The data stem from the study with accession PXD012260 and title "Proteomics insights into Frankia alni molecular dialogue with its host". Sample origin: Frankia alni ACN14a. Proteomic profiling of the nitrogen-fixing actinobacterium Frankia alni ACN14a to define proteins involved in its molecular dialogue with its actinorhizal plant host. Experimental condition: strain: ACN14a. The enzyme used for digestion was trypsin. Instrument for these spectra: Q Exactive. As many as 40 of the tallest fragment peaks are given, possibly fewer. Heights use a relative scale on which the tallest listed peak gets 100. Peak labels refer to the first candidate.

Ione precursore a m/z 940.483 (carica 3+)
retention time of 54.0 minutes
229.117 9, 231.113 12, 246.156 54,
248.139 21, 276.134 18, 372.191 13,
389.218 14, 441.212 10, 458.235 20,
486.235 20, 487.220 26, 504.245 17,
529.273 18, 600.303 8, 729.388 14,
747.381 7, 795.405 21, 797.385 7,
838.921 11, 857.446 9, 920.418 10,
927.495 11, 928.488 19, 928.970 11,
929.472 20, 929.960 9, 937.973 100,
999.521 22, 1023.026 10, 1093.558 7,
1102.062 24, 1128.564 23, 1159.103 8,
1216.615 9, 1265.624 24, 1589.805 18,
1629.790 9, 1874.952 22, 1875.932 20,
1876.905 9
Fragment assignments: 229.117 -> int(LD), 246.156 -> y2, 248.139 -> a2, 276.134 -> b2, 372.191 -> b3-NH3, 389.218 -> b3, 441.212 -> y4-NH3, 458.235 -> y4, 486.235 -> b4-H2O, 487.220 -> b4-NH3, 504.245 -> b4, 529.273 -> y5, 600.303 -> b5-NH3, 729.388 -> y7, 795.405 -> y15^2, 838.921 -> y16^2, 857.446 -> y8, 927.495 -> b9-H2O, 928.488 -> y9, 928.970 -> y18-H2O^2, 929.472 -> y18-H2O^2 M+1, 937.973 -> y18^2, 999.521 -> y10, 1023.026 -> y20^2, 1102.062 -> y22^2, 1128.564 -> y11, 1265.624 -> y12, 1589.805 -> y15, 1874.952 -> y18
Suggested sequence: QFLDIGTGIPTSPNLHEAAQSIAPDAR
Assignment confidence: very strong, 99%
Calculated monoisotopic mass: 2818.4250 Da; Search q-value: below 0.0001